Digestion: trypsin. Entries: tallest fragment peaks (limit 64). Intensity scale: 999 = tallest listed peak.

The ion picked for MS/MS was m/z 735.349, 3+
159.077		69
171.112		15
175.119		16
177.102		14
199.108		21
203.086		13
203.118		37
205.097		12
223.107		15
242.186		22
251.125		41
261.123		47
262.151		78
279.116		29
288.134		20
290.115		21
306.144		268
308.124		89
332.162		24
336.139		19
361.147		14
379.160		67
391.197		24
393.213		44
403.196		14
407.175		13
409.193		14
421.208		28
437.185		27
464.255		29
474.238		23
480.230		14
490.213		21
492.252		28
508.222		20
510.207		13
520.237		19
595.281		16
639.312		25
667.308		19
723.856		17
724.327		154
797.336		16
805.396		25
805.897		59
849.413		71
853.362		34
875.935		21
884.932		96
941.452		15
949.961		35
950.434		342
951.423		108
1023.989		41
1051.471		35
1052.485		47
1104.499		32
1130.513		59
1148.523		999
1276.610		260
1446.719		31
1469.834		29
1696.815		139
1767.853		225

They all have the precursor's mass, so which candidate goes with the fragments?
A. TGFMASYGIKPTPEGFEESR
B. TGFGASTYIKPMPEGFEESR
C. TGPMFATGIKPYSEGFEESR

Choice A, TGFMASYGIKPTPEGFEESR. Count of matched b and y ions: 21 for A, 11 for B and 8 for C.

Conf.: almost certain
Matched peaks: 1148.52 y(10), 950.43 y(8), 306.14 b(3), 1276.61 y(11), 1767.85 y(16), 724.33 y(6), 1696.82 y(15), 308.12 internal SYG, 262.15 y(2), 159.08 b(2), 379.16 internal ASYG, 1130.51 y(10)-H2O, 1051.47 y(9), 949.96 y(17)++, 853.36 y(7), 1446.72 y(13), 279.12 internal FM, 421.21 internal SYGI, 437.19 b(4), 805.40 y(14)++, 391.20 y(3), 242.19 internal IK, 490.21 b(5)-H2O, 199.11 internal PT, 290.12 internal MAS, 508.22 b(5), 288.13 b(3)-H2O, 667.31 y(5), 336.14 internal GFM, 520.24 y(4), 723.86 y(13)++, 175.12 y(1), 797.34 b(8)-H2O, 171.11 internal GI, 480.23 a(5), 409.19 a(4), 177.10 internal GF-CO, 407.18 internal GFMA, 203.09 internal MA, 205.10 internal GF